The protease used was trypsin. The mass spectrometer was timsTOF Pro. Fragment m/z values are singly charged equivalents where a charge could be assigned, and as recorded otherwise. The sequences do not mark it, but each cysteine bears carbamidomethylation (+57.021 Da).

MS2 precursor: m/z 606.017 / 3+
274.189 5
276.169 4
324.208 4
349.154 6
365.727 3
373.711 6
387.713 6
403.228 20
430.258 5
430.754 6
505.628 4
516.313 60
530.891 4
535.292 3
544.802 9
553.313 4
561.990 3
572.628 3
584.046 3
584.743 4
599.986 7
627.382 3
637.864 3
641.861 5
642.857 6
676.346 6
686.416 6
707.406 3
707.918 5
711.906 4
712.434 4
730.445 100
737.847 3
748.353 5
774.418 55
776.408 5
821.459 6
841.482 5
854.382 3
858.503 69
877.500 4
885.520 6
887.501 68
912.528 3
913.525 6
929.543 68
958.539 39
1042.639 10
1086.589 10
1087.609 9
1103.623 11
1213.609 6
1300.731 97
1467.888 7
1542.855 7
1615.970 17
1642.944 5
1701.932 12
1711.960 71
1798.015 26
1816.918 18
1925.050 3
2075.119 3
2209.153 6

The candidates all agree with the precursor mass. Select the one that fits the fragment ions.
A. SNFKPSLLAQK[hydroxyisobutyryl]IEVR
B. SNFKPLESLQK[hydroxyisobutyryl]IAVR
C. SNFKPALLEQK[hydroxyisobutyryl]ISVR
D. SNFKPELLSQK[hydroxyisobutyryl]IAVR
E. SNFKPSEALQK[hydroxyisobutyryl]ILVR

A

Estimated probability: 90%
Matched peaks: y2 = 274.189, y3 = 403.228, y4 = 516.313, y5 = 730.445, y5(2+) = 365.727, y6 = 858.503, y7 = 929.543, y8 = 1042.639, y12 = 1467.888, b3 = 349.154, b7 = 774.418, b7(2+) = 387.713, b8 = 887.501, b9 = 958.539, b10 = 1086.589, b11 = 1300.731, b12(2+) = 707.406, b13 = 1542.855, b14(2+) = 821.459, y5-H2O = 712.434, y6-NH3 = 841.482, y7-NH3 = 912.528, y14-NH3 = 1711.960, b10-NH3(2+) = 535.292, b11-H2O(2+) = 641.861, internal FK = 276.169